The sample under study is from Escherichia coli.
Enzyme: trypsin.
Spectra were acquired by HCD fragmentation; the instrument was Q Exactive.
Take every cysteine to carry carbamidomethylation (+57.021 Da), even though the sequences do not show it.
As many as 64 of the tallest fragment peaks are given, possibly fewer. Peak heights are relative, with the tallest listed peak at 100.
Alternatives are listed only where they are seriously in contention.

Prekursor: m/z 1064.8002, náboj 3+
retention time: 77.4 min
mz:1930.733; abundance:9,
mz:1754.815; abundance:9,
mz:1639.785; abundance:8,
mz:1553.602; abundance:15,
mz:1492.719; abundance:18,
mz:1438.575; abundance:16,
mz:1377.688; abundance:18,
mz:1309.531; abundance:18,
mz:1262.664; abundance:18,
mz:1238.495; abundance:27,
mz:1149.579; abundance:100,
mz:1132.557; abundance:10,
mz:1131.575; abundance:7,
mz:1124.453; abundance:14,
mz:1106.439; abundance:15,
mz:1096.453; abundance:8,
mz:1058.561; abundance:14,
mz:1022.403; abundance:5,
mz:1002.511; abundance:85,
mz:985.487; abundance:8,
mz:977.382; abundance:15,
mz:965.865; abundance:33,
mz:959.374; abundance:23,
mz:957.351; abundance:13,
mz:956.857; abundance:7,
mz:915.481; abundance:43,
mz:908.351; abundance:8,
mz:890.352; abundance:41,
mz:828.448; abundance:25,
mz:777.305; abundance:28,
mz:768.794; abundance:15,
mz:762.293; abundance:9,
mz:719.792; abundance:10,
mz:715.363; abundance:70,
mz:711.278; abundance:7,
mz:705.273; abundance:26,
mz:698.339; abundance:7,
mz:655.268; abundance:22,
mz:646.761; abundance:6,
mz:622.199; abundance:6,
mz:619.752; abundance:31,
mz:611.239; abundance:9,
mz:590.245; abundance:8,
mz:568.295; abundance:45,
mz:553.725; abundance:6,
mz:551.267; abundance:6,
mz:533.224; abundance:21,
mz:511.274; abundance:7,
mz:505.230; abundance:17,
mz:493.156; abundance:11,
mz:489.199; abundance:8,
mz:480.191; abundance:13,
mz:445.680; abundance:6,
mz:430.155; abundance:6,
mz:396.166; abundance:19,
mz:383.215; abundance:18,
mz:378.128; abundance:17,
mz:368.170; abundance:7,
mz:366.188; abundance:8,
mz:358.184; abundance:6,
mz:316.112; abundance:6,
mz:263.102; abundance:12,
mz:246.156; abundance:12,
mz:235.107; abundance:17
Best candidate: [-17.0265]-QFHHGDGQSFNAEDFDDIFSSIFGQHAR - 99%
Calculated mass: 3191.3758 Da; Matched intensity: 98%; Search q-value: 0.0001; Species: Escherichia coli; Measured neutral mass: 3191.379 Da; Order not shown by the fragments: Q1-H3, A27-R28
Peak labels:
* 246.156 = y2 +AR
* 383.215 = y3 +H
* 511.274 = y4 +Q
* 568.295 = y5 +G
* 715.363 = y6 +F
* 358.184 = y6²⁺
* 828.448 = y7 +I
* 915.481 = y8 +S
* 1002.511 = y9 +S
* 1149.579 = y10 +F
* 1262.664 = y11 +I
* 1377.688 = y12 +D
* 1492.719 = y13 +D
* 1639.785 = y14 +F
* 1754.815 = y15 +D
* 396.166 = b3 +[-17.0265]-QFH
* 533.224 = b4 +H
* 590.245 = b5 +G
* 705.273 = b6 +D
* 762.293 = b7 +G
* 890.352 = b8 +Q
* 445.680 = b8²⁺
* 977.382 = b9 +S
* 489.199 = b9²⁺
* 1124.453 = b10 +F
* 1238.495 = b11 +N
* 619.752 = b11²⁺
* 1309.531 = b12 +A
* 655.268 = b12²⁺
* 1438.575 = b13 +E
* 719.792 = b13²⁺
* 1553.602 = b14 +D
* 777.305 = b14²⁺
* 908.351 = b16²⁺ +FD
* 1930.733 = b17 +D
* 965.865 = b17²⁺
* 1022.403 = b18²⁺ +I
* 366.188 = y3-NH3
* 551.267 = y5-NH3
* 698.339 = y6-NH3
* 985.487 = y9-NH3
* 1131.575 = y10-H2O
* 1132.557 = y10-NH3
* 959.374 = b9-H2O
* 480.191 = b9-H2O²⁺
* 1106.439 = b10-H2O
* 553.725 = b10-H2O²⁺
* 611.239 = b11-NH3²⁺
* 646.761 = b12-NH3²⁺
* 711.278 = b13-NH3²⁺
* 768.794 = b14-NH3²⁺
* 956.857 = b17-H2O²⁺
* 957.351 = b17-NH3²⁺
* 368.170 = a3
* 505.230 = a4
* 1096.453 = a10
* 235.107 = internal SF
* 263.102 = internal DF
* 316.112 = internal AED
* 378.128 = internal DFD
* 430.155 = internal NAED
* 493.156 = internal DFDD